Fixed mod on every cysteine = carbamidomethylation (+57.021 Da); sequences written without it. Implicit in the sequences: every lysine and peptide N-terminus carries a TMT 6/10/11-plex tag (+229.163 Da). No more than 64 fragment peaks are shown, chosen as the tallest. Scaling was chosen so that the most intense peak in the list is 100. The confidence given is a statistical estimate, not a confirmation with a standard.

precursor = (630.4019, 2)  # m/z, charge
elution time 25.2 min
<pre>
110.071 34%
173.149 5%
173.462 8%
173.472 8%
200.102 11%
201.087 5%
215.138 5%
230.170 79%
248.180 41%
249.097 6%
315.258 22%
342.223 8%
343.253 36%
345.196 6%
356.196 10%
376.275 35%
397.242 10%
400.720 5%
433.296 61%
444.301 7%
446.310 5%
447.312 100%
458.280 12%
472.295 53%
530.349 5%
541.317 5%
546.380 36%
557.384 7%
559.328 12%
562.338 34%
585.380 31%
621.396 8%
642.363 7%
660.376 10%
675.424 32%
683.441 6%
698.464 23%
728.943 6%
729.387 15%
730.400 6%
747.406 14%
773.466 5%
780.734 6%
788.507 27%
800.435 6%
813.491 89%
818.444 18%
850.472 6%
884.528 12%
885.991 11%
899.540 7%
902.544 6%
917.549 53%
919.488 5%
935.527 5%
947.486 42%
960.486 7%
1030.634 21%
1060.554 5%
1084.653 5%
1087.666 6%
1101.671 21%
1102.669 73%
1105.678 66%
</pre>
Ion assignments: 447.31 is y_2, 813.49 is b_5, 230.17 is cleaved tag, 472.30 is b_2, 917.55 is y_6, 343.25 is b_1, 376.28 is y_1, 562.34 is y_3, 675.42 is y_4, 585.38 is b_3, 788.51 is y_5, 698.46 is b_4, 315.26 is a_1, 884.53 is b_6, 621.40 is precursor-H2O^2, 557.38 is a_3, 899.54 is y_6-H2O, 444.30 is a_2
Sequence: IEILDAK (99%)
PTMs: only the fixed ones
Monoisotopic mass: 1258.7902 Da
Precursor error: -0.8 ppm
Bonds covered: 6 of 6
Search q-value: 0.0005
Source protein: Methionine aminopeptidase (CTHT_0017810, G0S2M9)
Protein's organism: Chaetomium thermophilum
Order taken from the database: none

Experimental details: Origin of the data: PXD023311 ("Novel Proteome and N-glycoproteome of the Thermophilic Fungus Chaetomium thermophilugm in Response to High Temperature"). This sample is of Thermochaetoides thermophila origin. Conditions of this sample: strain: CGMCC 3.17990; material: mycelium; medium: CCM medium; time: 3 days growth; temperature: 30, 50 and 55 °C mixed in one TMT set; fraction: 2. The peptides come from proteins digested with trypsin. Which instrument and fragmentation? Q Exactive Plus and HCD.